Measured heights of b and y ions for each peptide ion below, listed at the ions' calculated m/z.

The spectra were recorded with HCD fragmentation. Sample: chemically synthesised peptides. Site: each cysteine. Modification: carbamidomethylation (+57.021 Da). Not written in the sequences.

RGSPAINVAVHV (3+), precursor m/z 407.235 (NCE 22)
469.252; 1000 b5
425.251; 320 y4
638.362; 290 y6
255.145; 210 y2
582.336; 200 b6
696.379; 170 b7
524.319; 160 y5
354.214; 100 y3
301.162; 60 b3
348.693; 50 b7++
291.672; 40 b6++
199.611; 30 b4++
262.663; 30 y5++
319.685; 30 y6++
376.227; 30 y7++
398.227; 30 b8++
235.130; 20 b5++
751.446; 20 y7

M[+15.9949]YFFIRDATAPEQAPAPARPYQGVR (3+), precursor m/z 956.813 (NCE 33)
175.119; 1000 y1
705.884; 900 y13++
940.492; 900 y18++
998.006; 700 y19++
719.383; 500 y6
818.931; 500 y15++
606.336; 400 y11++
311.106; 200 b2
458.174; 200 b3
522.291; 200 y9++
641.854; 200 y12++
854.450; 200 y16++
904.974; 200 y17++

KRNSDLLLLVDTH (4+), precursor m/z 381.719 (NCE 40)
156.077; 1000 y1
714.389; 440 b6
601.305; 390 b5
257.124; 320 y2
372.151; 230 y3
827.473; 220 b7
357.698; 190 b6++
301.156; 150 b5++
471.220; 150 y4
414.240; 70 b7++
486.278; 30 b4
940.557; 30 b8
236.114; 20 y4++
285.203; 10 b2

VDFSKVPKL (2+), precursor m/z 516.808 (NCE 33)
357.250; 1000 y3
577.298; 640 b5
215.103; 550 b2
409.760; 410 y7++
671.445; 360 y6
676.366; 360 b6
818.513; 350 y7
467.274; 330 y8++
933.540; 320 y8
260.197; 210 y2
456.318; 150 y4
584.413; 140 y5
132.102; 120 y1
362.171; 70 b3
449.203; 70 b4
336.226; 60 y6++
773.419; 60 b7

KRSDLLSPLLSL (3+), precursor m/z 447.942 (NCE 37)
219.134; 1000 y2
132.102; 940 y1
449.261; 650 b8++
800.462; 470 b7
713.430; 350 b6
1010.599; 350 b9
600.346; 300 b5
487.262; 260 b4
400.735; 230 b7++
505.803; 140 b9++
897.515; 140 b8
300.677; 40 b5++
357.219; 40 b6++
244.135; 20 b4++
562.345; 20 b10++
285.203; 10 b2
332.218; 10 y3
372.235; 10 b3

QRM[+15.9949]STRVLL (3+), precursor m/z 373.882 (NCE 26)
494.771; 1000 b8++
438.229; 600 b7++
132.102; 570 y1
388.695; 560 b6++
496.289; 110 y8++
500.355; 100 y4
245.186; 80 y2
601.403; 70 y5
688.435; 70 y6
285.167; 30 b2
216.605; 10 b3++
432.202; 10 b3
835.471; 10 y7

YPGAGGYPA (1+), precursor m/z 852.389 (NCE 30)
503.225; 1000 b6
666.288; 860 b7
187.108; 590 y2
689.325; 280 y8
389.182; 160 b4
318.145; 150 b3
446.203; 120 b5
261.123; 80 b2
350.171; 80 y3

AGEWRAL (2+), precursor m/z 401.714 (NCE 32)
545.319; 1000 y4
731.383; 780 y6
674.362; 370 y5
129.066; 230 b2
132.102; 200 y1
359.240; 140 y3
600.289; 80 b5
203.139; 60 y2

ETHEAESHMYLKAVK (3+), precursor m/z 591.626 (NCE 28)
721.461; 1000 y6
703.361; 945 y12++
771.890; 778 y13++
147.113; 722 y1
852.501; 722 y7
461.188; 667 b8++
538.800; 667 y9++
638.840; 556 y11++
697.279; 333 b6
764.348; 333 b13++
558.397; 278 y5
813.883; 278 b14++
246.181; 222 y2
368.156; 222 b3
526.709; 222 b9++
317.218; 167 y3
784.311; 167 b7
231.098; 111 b2
445.313; 111 y4
495.284; 111 y8++
497.199; 111 b4
568.236; 111 b5
603.321; 111 y10++
608.240; 111 b10++
664.782; 111 b11++
728.830; 111 b12++
426.754; 56 y7++

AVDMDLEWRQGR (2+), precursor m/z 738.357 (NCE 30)
595.790; 1000 y9++
472.757; 820 y7++
286.140; 160 b3
702.379; 140 y5
653.304; 120 y10++
171.113; 90 b2
360.199; 80 y3
175.119; 70 y1
532.207; 70 b5
645.291; 60 b6
530.270; 50 y8++
232.140; 40 y2
774.334; 40 b7
1116.514; 40 b9
1301.594; 30 b11
702.838; 20 y11++
831.422; 20 y6
944.506; 20 y7
416.215; 10 y6++
1059.533; 10 y8